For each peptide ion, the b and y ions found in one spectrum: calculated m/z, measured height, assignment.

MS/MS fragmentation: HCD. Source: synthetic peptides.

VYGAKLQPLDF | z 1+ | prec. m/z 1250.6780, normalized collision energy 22
320.16	1	b3
391.20	5	b4
491.25	4	y4
519.29	7	b5
619.31	6	y5
632.38	15	b6
760.44	100	b7
857.49	2	b8
860.49	5	y7
931.52	2	y8
970.57	11	b9
988.55	7	y9
1085.60	35	b10

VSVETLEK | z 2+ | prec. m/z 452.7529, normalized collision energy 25
147.11	3	y1
187.11	37	b2
276.16	3	y2
286.18	1	b3
359.70	9	y6^2
389.24	2	y3
403.22	3	y7^2
415.22	1	b4
490.29	11	y4
516.27	1	b5
619.33	31	y5
629.35	1	b6
718.40	82	y6
758.39	1	b7
805.43	100	y7

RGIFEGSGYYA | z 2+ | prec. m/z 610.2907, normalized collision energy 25
253.12	42	y2
327.21	1	b3
374.19	1	b7^2
402.70	2	b8^2
416.18	1	y3
474.28	2	b4
484.24	5	b9^2
565.77	3	b10^2
603.32	3	b5
660.35	2	b6
747.38	4	b7
804.40	27	b8
967.46	100	b9
1130.53	3	b10

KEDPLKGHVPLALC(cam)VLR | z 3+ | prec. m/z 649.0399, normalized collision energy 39
175.12	100	y1
258.14	7	b2
288.20	13	y2
373.17	11	b3
387.27	5	y3
471.28	4	y8^2
547.30	13	y4
583.31	4	b5
660.39	11	y5
711.40	7	b6
731.42	36	y6
844.51	20	y7
905.48	6	b8
941.56	80	y8
1004.55	4	b9
1040.63	5	y9
1234.71	6	y11

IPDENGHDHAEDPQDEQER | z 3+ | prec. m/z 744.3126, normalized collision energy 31
175.12	7	y1
211.14	7	b2
432.22	6	y3
451.20	39	y7^2
455.21	1	b4
508.22	7	b9^2
508.72	9	y8^2
543.73	8	b10^2
561.26	16	y4
608.25	7	b11^2
608.76	6	y10^2
665.77	32	b12^2
676.29	13	y5
677.29	19	y11^2
734.80	5	y12^2
763.34	2	b7
803.33	5	y13^2
804.35	7	y6
831.84	6	y14^2
835.84	2	b15^2
878.36	7	b8
888.86	10	y15^2
901.40	100	y7
953.38	13	y16^2
1010.90	33	y17^2
1016.43	17	y8
1059.42	39	y18^2
1145.47	12	y9
1216.51	10	y10
1330.53	2	b12

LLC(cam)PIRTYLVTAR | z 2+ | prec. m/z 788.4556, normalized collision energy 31
175.12	100	y1
227.18	31	b2
246.16	7	y2
347.20	6	y3
387.21	41	b3
446.27	5	y4
509.28	5	b8^2
595.36	42	y10^2
675.37	15	y11^2
722.42	7	y6
753.44	6	b6
823.47	30	y7
1017.55	19	b8
1130.64	31	b9
1229.71	34	b10
1330.76	18	b11
1401.79	45	b12

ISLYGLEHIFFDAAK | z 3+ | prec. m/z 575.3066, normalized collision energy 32
147.11	21	y1
201.12	43	b2
218.15	15	y2
289.19	25	y3
404.21	9	y4
474.75	19	y8^2
539.27	8	y9^2
551.28	15	y5
595.81	11	y10^2
624.32	66	y11^2
698.35	39	y6
705.86	100	y12^2
762.40	47	y13^2
805.91	87	y14^2
811.43	28	y7
913.48	8	b8
948.49	36	y8
1077.54	27	y9
1190.62	6	y10
1247.64	23	y11
1410.71	10	y12

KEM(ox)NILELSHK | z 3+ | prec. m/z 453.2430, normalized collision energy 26
147.11	3	y1
242.65	4	y4^2
258.14	1	b2
260.12	3	b4^2
284.17	8	y2
307.17	4	y5^2
316.66	14	b5^2
363.71	11	y6^2
371.20	17	y3
373.20	4	b6^2
405.18	3	b3
420.25	2	y7^2
437.72	1	b7^2
484.29	34	y4
519.22	38	b4
550.79	1	y9^2
606.31	3	b10^2
613.33	100	y5
632.31	78	b5
726.41	45	y6
745.39	10	b6
874.43	6	b7
987.52	1	b8
1074.55	1	b9

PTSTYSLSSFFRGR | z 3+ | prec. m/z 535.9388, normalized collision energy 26
175.12	1	y1
199.11	13	b2
232.14	1	y2
286.14	1	b3
385.21	1	y6^2
387.19	1	b4
428.72	1	y7^2
485.27	2	y8^2
528.78	11	y9^2
550.25	1	b5
610.31	15	y10^2
660.84	16	y11^2
687.84	1	b12^2
704.35	100	y12^2
754.88	73	y13^2
856.44	1	y7

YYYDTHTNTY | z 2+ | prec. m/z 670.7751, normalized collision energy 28
182.08	28	y1
283.13	22	y2
327.13	89	b2
397.17	1	y3
472.69	1	b7^2
490.20	6	b3
498.22	2	y4
507.71	2	y8^2
529.71	3	b8^2
580.24	6	b9^2
589.24	3	y9^2
605.22	2	b4
635.28	15	y5
706.27	1	b5
736.33	23	y6
843.33	3	b6
851.35	26	y7
944.38	3	b7
1014.42	100	y8
1058.42	6	b8
1159.47	10	b9
1177.48	22	y9